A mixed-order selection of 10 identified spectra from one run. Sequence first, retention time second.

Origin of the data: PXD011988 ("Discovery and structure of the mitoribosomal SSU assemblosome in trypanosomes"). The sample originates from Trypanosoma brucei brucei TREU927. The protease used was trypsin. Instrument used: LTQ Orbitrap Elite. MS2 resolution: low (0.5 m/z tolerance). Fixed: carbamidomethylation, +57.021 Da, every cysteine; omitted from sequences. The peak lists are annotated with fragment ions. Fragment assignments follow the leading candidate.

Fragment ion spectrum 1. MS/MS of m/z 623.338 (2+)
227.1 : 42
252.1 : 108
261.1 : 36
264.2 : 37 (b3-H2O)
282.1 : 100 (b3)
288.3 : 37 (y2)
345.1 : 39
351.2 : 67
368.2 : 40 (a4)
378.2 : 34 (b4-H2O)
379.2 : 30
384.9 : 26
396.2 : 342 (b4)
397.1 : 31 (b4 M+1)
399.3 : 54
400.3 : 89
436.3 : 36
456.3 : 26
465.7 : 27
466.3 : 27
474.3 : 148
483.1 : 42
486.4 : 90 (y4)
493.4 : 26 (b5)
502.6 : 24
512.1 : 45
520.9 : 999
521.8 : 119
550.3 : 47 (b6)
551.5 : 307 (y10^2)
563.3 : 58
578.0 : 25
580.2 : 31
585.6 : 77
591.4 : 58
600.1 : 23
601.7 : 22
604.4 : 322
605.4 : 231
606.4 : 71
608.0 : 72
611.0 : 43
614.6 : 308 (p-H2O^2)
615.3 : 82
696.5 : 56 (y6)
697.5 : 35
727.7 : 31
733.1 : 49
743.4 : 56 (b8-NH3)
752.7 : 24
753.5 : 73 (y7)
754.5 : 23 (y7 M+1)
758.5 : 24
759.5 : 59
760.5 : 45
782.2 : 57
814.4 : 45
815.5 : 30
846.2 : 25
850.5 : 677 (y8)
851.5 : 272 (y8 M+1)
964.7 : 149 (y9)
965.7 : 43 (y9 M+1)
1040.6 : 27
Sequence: SGHNPGPLPTLR
Assignment confidence: confident
tR = 14.4 min

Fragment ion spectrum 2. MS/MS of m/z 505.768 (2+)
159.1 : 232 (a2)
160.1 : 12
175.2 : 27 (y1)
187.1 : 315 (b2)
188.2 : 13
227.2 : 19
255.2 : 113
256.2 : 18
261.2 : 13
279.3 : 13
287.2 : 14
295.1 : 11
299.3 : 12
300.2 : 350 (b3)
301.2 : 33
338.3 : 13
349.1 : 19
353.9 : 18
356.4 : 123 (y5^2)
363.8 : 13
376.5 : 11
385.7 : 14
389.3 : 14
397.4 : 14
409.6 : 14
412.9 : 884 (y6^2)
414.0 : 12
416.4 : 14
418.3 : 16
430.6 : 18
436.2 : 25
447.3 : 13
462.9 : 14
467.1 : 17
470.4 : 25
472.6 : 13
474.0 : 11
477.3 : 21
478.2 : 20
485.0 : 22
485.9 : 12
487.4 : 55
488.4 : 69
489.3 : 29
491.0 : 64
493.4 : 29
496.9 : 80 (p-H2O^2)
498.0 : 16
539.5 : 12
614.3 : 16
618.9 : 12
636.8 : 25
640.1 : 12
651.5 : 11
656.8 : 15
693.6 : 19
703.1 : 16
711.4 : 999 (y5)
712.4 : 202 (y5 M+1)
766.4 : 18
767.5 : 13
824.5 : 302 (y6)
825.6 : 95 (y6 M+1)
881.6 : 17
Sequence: SVLPYFER
Assignment confidence: fairly confident
tR = 36.3 min

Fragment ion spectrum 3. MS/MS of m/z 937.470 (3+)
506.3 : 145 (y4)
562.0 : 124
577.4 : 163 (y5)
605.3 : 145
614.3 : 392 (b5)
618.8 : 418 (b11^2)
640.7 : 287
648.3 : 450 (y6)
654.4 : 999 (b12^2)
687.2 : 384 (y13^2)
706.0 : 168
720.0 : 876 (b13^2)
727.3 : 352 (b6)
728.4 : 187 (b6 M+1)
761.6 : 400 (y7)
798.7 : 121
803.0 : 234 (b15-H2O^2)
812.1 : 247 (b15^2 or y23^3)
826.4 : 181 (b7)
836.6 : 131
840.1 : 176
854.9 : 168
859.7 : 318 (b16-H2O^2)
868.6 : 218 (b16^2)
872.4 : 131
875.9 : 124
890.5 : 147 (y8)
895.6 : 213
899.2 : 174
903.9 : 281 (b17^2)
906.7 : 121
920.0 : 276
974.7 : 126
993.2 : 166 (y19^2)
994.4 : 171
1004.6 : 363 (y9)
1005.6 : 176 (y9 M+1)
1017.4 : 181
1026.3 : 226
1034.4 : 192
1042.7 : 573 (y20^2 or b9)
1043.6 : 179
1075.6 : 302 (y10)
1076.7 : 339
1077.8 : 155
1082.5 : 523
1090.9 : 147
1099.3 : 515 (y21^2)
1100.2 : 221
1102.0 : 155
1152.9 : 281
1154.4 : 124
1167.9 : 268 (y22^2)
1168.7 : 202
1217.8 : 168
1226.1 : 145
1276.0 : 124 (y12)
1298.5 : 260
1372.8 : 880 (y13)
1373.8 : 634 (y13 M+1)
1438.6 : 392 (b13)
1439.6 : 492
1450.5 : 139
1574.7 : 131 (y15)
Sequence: DFDVHIVSEGHAMPSIANEIAAFALR
Assignment confidence: confident
tR = 77.3 min

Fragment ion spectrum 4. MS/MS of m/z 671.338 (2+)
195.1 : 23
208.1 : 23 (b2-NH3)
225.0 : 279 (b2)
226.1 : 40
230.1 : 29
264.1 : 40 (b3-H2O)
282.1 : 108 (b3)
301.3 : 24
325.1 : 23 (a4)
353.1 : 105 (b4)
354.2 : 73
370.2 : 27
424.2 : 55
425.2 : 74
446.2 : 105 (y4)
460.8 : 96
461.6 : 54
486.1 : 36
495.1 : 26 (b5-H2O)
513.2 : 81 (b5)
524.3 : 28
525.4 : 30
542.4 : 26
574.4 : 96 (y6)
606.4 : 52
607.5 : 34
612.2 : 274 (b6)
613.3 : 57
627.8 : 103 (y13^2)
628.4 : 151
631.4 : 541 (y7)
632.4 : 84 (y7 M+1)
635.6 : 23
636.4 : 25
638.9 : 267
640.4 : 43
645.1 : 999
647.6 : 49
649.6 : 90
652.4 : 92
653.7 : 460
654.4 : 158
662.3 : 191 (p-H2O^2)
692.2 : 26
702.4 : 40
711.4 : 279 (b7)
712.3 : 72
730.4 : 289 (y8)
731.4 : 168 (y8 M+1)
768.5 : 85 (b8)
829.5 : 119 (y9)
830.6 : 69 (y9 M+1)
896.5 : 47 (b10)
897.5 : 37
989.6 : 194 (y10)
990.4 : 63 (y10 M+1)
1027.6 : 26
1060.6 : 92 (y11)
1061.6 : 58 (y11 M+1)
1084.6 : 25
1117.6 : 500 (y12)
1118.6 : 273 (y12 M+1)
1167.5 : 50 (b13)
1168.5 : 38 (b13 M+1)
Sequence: SHGACVVGGASAIR
Assignment confidence: confident
tR = 8.4 min

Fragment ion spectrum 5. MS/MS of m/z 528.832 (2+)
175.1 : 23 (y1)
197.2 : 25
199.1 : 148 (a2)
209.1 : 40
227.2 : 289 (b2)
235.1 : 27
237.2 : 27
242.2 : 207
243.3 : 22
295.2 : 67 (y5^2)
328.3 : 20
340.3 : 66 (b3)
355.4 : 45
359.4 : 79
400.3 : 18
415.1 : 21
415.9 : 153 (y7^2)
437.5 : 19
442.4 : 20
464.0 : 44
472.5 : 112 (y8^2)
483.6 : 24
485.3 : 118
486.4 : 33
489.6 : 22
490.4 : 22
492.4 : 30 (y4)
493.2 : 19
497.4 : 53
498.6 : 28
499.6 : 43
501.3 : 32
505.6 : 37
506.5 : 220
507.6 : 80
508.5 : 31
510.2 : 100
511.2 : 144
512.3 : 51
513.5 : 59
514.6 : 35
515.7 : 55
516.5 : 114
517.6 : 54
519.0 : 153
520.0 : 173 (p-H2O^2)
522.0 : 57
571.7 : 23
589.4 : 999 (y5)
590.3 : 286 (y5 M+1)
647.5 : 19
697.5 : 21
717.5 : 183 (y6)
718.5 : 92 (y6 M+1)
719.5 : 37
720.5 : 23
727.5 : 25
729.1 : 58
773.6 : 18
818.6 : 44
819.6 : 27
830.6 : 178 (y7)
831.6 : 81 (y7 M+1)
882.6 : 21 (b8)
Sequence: LLLKPSVMR
Assignment confidence: confident
tR = 18.8 min

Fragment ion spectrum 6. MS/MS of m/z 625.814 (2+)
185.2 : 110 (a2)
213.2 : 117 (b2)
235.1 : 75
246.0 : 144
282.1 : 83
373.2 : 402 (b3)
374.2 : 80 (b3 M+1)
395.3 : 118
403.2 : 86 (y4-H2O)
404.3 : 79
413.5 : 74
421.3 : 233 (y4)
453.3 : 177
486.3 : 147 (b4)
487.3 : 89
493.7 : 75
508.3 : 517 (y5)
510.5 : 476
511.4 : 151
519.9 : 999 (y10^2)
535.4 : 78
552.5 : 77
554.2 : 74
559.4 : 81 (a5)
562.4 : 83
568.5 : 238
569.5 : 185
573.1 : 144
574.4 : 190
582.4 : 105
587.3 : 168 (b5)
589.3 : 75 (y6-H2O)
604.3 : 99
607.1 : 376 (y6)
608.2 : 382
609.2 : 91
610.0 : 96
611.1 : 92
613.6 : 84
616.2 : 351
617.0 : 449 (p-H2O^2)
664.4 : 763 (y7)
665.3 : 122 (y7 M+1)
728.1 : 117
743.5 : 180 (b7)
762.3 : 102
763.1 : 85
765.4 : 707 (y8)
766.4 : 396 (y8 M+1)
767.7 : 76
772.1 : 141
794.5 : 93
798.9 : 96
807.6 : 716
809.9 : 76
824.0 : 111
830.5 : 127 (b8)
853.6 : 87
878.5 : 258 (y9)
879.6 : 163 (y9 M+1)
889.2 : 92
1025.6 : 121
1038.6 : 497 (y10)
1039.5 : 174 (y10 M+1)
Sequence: LVCITGVSGCGK
Assignment confidence: confident
tR = 21.3 min

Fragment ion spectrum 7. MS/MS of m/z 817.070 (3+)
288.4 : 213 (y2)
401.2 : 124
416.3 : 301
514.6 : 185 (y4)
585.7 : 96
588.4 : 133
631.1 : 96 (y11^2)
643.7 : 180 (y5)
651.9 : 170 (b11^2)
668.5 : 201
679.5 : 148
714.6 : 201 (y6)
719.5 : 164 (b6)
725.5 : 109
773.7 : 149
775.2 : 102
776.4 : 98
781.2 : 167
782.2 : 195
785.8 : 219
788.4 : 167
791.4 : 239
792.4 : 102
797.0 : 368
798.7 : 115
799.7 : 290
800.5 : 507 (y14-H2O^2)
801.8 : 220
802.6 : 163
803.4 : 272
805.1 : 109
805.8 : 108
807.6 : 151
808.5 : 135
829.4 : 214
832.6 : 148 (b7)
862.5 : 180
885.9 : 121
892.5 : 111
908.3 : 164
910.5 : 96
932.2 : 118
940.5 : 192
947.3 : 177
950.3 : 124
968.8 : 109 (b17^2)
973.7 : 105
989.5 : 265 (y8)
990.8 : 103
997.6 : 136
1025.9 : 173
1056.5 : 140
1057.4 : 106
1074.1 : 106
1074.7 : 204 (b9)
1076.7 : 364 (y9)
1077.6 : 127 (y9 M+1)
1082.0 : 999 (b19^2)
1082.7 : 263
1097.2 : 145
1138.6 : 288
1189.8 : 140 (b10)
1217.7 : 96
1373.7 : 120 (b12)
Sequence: EQANEFIEIDLASCDAELLLR
Assignment confidence: confident
tR = 84.5 min

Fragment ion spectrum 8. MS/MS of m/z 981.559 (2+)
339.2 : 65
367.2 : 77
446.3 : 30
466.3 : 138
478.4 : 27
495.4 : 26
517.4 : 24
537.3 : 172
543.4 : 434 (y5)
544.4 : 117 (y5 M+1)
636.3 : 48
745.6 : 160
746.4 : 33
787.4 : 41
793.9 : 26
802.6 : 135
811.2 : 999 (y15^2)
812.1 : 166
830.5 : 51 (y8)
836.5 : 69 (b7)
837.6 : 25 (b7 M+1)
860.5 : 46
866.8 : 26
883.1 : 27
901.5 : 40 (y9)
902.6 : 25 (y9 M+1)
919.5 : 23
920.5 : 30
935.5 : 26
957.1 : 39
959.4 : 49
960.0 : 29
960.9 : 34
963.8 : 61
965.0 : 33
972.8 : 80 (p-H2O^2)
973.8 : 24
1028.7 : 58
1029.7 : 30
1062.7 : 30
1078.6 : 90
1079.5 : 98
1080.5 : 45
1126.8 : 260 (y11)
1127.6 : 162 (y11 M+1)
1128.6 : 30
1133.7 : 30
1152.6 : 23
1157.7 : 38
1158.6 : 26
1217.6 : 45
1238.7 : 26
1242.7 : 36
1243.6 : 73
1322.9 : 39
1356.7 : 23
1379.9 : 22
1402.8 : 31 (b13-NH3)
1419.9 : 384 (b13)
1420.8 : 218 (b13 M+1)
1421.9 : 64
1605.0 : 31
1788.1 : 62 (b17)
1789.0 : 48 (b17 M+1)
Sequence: LVEPQLRPQAATDALLAR
Assignment confidence: confident
tR = 41.4 min

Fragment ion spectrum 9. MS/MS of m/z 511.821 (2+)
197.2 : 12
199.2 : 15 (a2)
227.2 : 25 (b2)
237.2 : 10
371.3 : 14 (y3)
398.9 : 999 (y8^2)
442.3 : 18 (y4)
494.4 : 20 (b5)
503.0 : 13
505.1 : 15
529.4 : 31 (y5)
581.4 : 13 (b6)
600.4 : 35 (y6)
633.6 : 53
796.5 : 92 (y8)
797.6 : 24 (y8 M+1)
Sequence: LLPVASAPVR
Assignment confidence: confident
tR = 22.9 min

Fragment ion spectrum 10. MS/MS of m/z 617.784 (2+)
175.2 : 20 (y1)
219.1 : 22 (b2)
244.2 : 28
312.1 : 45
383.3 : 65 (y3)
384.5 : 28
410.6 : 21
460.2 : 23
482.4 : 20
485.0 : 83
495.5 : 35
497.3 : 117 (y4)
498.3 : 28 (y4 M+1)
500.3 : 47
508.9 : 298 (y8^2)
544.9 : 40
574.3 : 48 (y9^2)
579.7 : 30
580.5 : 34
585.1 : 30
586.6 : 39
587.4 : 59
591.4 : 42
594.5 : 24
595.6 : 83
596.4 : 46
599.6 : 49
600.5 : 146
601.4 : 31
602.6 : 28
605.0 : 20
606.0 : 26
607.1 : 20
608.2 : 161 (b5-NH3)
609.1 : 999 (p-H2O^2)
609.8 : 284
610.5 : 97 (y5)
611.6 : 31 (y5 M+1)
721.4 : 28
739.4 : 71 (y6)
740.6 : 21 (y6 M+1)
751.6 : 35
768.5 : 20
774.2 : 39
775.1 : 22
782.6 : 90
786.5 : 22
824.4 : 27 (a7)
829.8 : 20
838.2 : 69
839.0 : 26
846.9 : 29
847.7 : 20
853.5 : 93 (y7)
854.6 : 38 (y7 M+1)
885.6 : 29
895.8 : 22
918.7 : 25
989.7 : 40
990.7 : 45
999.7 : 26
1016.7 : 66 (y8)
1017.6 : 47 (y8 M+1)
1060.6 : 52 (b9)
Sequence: SMYNELNAHR
Assignment confidence: confident
tR = 13.1 min